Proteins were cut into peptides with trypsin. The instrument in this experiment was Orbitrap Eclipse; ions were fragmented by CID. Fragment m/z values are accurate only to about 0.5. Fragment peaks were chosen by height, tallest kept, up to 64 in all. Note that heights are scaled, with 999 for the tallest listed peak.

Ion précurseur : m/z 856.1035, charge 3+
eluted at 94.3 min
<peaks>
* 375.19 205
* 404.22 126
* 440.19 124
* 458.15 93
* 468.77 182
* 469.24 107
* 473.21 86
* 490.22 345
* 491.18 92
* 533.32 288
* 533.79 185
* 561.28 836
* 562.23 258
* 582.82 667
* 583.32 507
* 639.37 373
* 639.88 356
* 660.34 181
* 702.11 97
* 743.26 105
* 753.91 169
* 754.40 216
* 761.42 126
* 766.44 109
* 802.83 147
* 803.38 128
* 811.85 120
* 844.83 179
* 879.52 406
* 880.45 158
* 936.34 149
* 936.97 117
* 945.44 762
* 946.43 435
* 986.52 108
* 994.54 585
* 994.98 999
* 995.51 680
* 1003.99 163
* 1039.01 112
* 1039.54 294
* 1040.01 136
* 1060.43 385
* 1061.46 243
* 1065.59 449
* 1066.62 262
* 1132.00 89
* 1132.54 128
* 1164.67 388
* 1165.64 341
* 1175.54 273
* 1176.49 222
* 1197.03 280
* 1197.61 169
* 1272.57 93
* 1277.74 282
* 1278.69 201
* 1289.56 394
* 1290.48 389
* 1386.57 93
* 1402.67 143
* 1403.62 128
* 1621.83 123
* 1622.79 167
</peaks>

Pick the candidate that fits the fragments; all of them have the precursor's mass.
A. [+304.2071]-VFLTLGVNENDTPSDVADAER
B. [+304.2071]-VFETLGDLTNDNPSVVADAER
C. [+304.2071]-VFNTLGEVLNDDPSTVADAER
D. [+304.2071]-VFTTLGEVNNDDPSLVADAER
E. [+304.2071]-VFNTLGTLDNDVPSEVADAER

The answer is C, [+304.2071]-VFNTLGEVLNDDPSTVADAER. How many b and y ions match? 11 for A, 6 for B, 21 for C, 6 for D and 9 for E.

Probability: 0.99
Labelled peaks:
561.28	y5
945.44	y9
582.82	b8^2
994.54	b16-H2O^2
1065.59	b7
946.43	y9+i
879.52	b5
1289.56	y12
1290.48	y12+i
1164.67	b8
1060.43	y10
639.37	b9^2
490.22	y4
1165.64	b8+i
1039.54	b17^2
533.32	b2-H2O or b7^2
1277.74	b9
1197.03	b20^2
1175.54	y11
1066.62	b7+i
562.23	y5+i
1061.46	y10+i
1176.49	y11+i
754.40	b11^2
375.19	y3
1278.69	b9+i
660.34	y6
844.83	y16^2
1003.99	b16^2
880.45	b5+i
1402.67	y13
1132.54	b19^2
1403.62	y13+i
761.42	y7
404.22	b1
1621.83	b12
811.85	b12^2
766.44	b4
702.11	y13^2
1272.57	y12-NH3
491.18	y4+i
473.21	y4-NH3 or y9^2